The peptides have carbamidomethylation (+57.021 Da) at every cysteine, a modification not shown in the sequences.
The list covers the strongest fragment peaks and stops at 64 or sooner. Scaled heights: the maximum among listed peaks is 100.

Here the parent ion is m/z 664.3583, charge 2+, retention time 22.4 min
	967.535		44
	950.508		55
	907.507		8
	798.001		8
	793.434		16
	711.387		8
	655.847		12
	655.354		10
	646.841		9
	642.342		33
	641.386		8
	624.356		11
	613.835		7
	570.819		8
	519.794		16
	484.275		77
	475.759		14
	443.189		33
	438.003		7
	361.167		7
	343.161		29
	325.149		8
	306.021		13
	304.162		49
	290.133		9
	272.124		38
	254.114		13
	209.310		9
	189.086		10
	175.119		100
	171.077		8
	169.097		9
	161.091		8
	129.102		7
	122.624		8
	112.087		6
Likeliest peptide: TSTAPAASPNVRR (99%)
Chemical formula: C54H94N20O19
Monoisotopic mass: 1326.7004 Da
Precursor mass error: +1.2 ppm
Bonds covered: 6 of 12
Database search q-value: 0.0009
Protein: Pyruvate carboxylase, mitochondrial (PC, P11498)
Location: 19-31
Species: Homo sapiens
Precursor neutral mass: 1326.702 Da
Stretches of unproven order: P5-S8, P9-R12
Matched peaks: y1 (175.119) | y5 (641.386) | y9 (967.535) | y9++ (484.275) | y10++ (519.794) | y12++ (613.835) | b2 (189.086) | b3 (290.133) | b4 (361.167) | y5-NH3 (624.356) | y6-NH3 (711.387) | y9-NH3 (950.508) | y9-NH3++ (475.759) | b2-H2O (171.077) | b3-H2O (272.124) | b4-H2O (343.161) | a2 (161.091) | parent-H2O++ (655.354) | parent-NH3++ (655.847) | internal-AP (169.097) | imm R-NH3 (112.087)

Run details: In terms of species, the sample is from Homo sapiens. Sample details: run type: fraction series; material: kidney cortex biopsy, pooled; fraction: gel slice 06. Cleavage enzyme: trypsin. Data were collected on Q Exactive HF.